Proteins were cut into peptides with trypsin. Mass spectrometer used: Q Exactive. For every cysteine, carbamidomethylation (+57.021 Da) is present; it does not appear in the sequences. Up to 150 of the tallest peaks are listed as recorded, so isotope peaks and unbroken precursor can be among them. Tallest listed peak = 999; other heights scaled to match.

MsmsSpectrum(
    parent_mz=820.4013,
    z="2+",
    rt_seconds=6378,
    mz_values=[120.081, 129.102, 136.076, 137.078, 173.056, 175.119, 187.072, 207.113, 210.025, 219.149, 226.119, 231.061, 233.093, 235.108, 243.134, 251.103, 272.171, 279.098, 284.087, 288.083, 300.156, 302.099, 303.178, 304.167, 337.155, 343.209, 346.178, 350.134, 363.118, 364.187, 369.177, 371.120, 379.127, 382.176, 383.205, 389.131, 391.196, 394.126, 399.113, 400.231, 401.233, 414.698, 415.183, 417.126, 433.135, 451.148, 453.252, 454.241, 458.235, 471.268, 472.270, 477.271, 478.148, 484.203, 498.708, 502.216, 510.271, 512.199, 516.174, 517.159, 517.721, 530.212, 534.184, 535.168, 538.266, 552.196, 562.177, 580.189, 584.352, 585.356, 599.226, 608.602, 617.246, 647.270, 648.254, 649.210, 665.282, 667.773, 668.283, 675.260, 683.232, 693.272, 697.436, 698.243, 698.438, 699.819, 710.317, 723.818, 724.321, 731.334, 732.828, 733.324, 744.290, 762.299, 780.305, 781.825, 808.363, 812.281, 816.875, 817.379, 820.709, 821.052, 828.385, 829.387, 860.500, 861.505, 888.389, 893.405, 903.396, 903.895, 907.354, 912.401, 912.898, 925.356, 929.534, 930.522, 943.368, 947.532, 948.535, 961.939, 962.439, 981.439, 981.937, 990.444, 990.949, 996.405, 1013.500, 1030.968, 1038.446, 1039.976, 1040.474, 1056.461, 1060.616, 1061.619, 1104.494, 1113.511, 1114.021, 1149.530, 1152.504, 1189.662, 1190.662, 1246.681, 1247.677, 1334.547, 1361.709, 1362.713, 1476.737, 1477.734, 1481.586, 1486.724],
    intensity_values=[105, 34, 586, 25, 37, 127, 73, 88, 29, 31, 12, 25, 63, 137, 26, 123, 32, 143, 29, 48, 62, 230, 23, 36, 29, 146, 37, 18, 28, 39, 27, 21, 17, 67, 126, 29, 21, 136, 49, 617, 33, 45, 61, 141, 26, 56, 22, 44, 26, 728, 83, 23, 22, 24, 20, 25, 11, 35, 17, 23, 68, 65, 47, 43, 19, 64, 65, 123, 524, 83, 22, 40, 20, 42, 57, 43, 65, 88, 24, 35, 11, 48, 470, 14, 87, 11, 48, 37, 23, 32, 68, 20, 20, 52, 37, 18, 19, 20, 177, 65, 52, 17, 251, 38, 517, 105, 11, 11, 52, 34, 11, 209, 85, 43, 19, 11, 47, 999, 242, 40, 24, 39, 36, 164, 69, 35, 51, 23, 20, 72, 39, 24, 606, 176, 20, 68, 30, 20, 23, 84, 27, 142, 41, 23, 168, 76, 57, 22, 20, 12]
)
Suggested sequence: YDDGELSYIIAPQR
Conf.: 0.99
Calculated monoisotopic mass: 1638.7890 Da
Fragment annotation: 175.119 -> y1, 303.178 -> y2, 400.231 -> y3, 471.268 -> y4, 584.352 -> y5, 697.436 -> y6, 860.500 -> y7, 947.532 -> y8, 1060.616 -> y9, 1189.662 -> y10, 1246.681 -> y11, 1361.709 -> y12, 1476.737 -> y13, 279.098 -> b2, 394.126 -> b3, 451.148 -> b4, 580.189 -> b5, 693.272 -> b6, 780.305 -> b7, 943.368 -> b8, 1056.461 -> b9, 383.205 -> y3-NH3, 454.241 -> y4-NH3, 433.135 -> b4-H2O, 562.177 -> b5-H2O, 675.260 -> b6-H2O, 762.299 -> b7-H2O, 925.356 -> b8-H2O, 1038.446 -> b9-H2O, 251.103 -> a2, 552.196 -> a5, 665.282 -> a6, 173.056 -> int. DG, 187.072 -> int. GE, 226.119 -> int. PQ, 231.061 -> int. DD, 243.134 -> int. EL, 284.087 -> int. DGE-H2O, 288.083 -> int. DDG, 300.156 -> int. GEL, 302.099 -> int. DGE, 346.178 -> int. LSY-H2O, 364.187 -> int. LSY, 415.183 -> int. DGEL, 417.126 -> int. DDGE, 477.271 -> int. LSYI, 136.076 -> imm. Y, 137.078 -> imm. Y 13C, 401.233 -> y3 13C, 472.270 -> y4 13C, 585.356 -> y5 13C, 698.438 -> y6 13C, 861.505 -> y7 13C, 948.535 -> y8 13C, 1061.619 -> y9 13C, 1190.662 -> y10 13C, 1247.677 -> y11 13C, 1362.713 -> y12 13C, 1477.734 -> y13 13C